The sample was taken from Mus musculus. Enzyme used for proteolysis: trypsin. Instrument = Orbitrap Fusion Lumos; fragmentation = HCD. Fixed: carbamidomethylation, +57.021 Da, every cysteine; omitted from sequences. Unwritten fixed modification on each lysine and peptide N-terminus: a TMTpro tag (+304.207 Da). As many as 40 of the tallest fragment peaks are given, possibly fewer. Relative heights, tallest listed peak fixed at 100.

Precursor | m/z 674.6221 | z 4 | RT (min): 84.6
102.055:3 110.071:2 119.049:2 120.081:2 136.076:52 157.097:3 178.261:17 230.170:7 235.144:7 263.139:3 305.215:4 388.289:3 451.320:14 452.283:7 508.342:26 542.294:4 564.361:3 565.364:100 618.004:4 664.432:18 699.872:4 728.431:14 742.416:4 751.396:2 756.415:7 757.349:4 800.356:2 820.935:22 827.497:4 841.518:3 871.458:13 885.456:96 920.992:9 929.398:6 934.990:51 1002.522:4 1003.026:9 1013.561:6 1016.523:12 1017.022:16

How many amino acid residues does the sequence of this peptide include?
18 residues in total.

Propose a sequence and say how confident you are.
- FLYLGDDRNIEEVYVGGK, probability 0.99

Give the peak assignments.
| m/z | ion |
|---|---|
| 565.364 | b2 |
| 885.456 | b12^2 |
| 136.076 | imm Y |
| 934.990 | b13^2 |
| 508.342 | y2 |
| 820.935 | b11^2 |
| 664.432 | y4 |
| 1017.022 | b14^2 iso1 |
| 728.431 | b3 |
| 451.320 | y1 |
| 1016.523 | b14^2 |
| 756.415 | b10^2 |
| 452.283 | b1 |
| 235.144 | int(VY-28) |
| 1013.561 | b6 |
| 305.215 | tag ion |
| 699.872 | b9^2 |
| 827.497 | y5 |
| 102.055 | imm E |
| 263.139 | int(VY) |
| 157.097 | int(VG) |
| 841.518 | b4 |
| 120.081 | imm F |

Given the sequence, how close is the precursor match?
Calculated m/z 674.6201 implies an error of +2.9 ppm.

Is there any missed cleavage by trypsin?
1, on the C-terminal side of R8.